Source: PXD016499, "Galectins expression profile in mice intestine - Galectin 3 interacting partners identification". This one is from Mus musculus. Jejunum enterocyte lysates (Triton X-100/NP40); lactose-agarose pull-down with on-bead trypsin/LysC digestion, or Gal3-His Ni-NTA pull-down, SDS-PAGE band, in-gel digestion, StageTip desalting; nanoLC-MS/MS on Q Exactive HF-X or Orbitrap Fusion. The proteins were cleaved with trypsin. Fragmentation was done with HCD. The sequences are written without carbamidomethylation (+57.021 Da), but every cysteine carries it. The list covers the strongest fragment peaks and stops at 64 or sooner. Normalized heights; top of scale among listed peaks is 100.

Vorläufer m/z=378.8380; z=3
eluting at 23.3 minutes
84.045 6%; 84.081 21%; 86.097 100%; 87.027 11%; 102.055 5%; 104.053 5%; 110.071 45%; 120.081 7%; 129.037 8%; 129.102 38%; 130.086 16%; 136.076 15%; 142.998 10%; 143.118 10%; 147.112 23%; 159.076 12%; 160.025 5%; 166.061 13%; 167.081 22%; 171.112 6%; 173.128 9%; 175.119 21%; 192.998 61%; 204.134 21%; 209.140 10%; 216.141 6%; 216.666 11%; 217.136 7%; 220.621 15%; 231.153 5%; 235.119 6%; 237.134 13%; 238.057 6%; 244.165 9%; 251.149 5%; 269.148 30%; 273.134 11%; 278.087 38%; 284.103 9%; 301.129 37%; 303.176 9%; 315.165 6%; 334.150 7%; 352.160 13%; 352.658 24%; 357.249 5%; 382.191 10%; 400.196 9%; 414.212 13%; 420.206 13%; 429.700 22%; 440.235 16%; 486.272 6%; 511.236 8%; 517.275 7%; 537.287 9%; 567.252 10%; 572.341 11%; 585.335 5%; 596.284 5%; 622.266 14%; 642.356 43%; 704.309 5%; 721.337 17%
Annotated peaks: 175.119 y1 +R | 567.252 y4 +NYD | 704.309 y5 +H | 352.658 y5++ | 102.055 a1 | 84.045 imm E-H2O | 104.053 imm M | 110.071 imm H | 136.076 imm Y
Candidate sequences:
* EMAVHNYDR (90%)
Mods: none
Elemental formula: C47H71N15O16S
Theoretical neutral mass: 1133.4924 Da
Precursor mass error: -0.2 ppm
Explained intensity: 14%
Cleavages seen: 3 of 8
Species: Mus musculus
Order not shown by the fragments: E1-V4, N6-D8
Looks chimeric with: LYHVSDSEGK [z=3] - 147.112 y1 | 204.134 y2 | 414.212 b3 | 420.206 y4 | 622.266 y6 | 721.337 y7